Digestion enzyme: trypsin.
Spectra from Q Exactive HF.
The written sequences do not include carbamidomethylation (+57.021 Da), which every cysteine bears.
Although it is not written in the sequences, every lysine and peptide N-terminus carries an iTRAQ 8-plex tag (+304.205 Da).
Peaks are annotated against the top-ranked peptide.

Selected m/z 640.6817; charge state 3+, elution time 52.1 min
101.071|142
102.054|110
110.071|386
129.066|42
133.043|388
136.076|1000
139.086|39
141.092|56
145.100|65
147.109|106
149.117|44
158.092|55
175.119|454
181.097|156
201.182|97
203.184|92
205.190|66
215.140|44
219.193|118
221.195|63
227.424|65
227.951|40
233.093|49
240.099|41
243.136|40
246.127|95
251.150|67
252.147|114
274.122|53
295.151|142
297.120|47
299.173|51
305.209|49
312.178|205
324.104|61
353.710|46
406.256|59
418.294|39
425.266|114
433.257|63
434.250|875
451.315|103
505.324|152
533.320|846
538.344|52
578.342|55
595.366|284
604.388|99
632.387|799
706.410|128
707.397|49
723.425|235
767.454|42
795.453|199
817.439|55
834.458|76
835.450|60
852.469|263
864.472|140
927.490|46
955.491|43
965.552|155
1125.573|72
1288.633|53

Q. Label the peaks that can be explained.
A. y1 (175.119) | y2 (312.178) | y3 (425.266) | y4 (538.344) | y5 (595.366) | y6 (723.425) | y7 (852.469) | y8 (965.552) | y9 (1125.573) | y10 (1288.633) | b1 (434.250) | b2 (533.320) | b3 (632.387) | b4 (795.453) | b5 (955.491) | y1-NH3 (158.092) | y2-NH3 (295.151) | y5-NH3 (578.342) | y6-NH3 (706.410) | y6-NH3++ (353.710) | y7-H2O (834.458) | y7-NH3 (835.450) | b12-H2O++ (864.472) | a1 (406.256) | a2 (505.324) | a3 (604.388) | a4 (767.454) | a5 (927.490) | internal-LE-CO (215.140) | internal-LE (243.136) | internal-CL-CO (246.127) | internal-IH (251.150) | internal-CL (274.122) | internal-QGL (299.173) | Imm-Q (101.071) | Imm-E (102.054) | Imm-H (110.071) | Imm-C(cam) (133.043) | Imm-Y (136.076)

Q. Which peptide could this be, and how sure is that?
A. EVVYCLEQGLIHR (almost certain, 99%)

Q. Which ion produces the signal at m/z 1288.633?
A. At m/z 1288.633 the ion is y10, which denotes the last 10 residues (YCLEQGLIHR), charge 1+.